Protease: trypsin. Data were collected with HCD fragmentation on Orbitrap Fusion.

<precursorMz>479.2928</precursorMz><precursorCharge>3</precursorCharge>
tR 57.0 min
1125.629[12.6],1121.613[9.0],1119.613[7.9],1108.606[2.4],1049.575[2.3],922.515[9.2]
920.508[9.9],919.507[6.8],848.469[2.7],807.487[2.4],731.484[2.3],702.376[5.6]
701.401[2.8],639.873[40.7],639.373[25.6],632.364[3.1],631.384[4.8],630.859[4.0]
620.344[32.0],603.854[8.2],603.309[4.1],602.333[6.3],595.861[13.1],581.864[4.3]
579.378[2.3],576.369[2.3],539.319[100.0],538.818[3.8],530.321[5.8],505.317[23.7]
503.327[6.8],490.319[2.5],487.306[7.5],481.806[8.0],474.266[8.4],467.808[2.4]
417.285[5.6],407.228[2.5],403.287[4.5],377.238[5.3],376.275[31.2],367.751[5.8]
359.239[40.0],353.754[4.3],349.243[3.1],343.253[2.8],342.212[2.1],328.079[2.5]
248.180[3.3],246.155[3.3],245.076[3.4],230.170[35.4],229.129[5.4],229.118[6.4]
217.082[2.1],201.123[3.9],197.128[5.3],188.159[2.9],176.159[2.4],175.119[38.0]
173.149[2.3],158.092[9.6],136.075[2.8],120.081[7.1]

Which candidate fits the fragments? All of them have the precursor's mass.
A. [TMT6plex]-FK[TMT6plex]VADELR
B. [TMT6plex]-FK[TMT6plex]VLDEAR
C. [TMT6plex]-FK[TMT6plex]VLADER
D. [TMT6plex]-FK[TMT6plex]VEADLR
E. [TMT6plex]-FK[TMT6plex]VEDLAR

Pick E, [TMT6plex]-FK[TMT6plex]VEDLAR.

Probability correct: 99%
What each peak is:
| m/z | ion |
|---|---|
| 175.119 | y1 |
| 246.155 | y2 |
| 359.239 | y3 |
| 474.266 | y4 |
| 603.309 | y5 |
| 702.376 | y6 |
| 530.321 | y7++ |
| 377.238 | b1 |
| 367.751 | b2++ |
| 417.285 | b3++ |
| 481.806 | b4++ |
| 539.319 | b5++ |
| 595.861 | b6++ |
| 631.384 | b7++ |
| 158.092 | y1-NH3 |
| 229.129 | y2-NH3 |
| 342.212 | y3-NH3 |
| 349.243 | a1 |
| 201.123 | int. VE-CO |
| 217.082 | int. ED-CO |
| 229.118 | int. VE |
| 245.076 | int. ED |
| 701.401 | int. K[TMT6plex]VED |
| 120.081 | imm F |
| 230.170 | whole tag |